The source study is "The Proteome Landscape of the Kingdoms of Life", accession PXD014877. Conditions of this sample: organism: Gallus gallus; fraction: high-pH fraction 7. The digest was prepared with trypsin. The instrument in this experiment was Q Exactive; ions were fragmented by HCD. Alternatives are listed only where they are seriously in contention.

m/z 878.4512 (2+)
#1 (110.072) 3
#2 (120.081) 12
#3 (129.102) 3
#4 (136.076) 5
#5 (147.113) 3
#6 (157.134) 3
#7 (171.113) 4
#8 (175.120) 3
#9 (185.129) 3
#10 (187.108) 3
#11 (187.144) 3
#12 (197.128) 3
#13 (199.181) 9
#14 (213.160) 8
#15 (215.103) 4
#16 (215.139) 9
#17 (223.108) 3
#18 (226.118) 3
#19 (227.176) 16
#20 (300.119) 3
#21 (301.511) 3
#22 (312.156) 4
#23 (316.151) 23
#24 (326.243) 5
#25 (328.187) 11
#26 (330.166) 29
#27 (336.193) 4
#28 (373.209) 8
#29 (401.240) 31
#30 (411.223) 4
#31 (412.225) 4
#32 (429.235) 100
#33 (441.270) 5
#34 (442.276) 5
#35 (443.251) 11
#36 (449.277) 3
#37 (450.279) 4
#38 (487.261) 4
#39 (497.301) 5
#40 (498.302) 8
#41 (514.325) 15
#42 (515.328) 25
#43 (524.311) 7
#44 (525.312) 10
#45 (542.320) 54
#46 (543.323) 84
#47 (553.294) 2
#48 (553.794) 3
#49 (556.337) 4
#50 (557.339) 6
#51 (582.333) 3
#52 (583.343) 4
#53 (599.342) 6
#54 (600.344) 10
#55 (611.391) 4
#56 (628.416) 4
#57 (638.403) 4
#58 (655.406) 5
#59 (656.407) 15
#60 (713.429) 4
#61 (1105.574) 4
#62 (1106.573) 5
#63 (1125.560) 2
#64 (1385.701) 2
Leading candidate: ALGEFLEEHFPLPEK (35%); else anything else (65%)
Assignments: 120.081 = imm. F, 373.209 = y3, 583.343 = y5, 110.072 = imm. H, 185.129 = b2, 147.113 = y1, 157.134 = a2, 129.102 = y1-H2O, 1125.560 = y9, 1385.701 = y11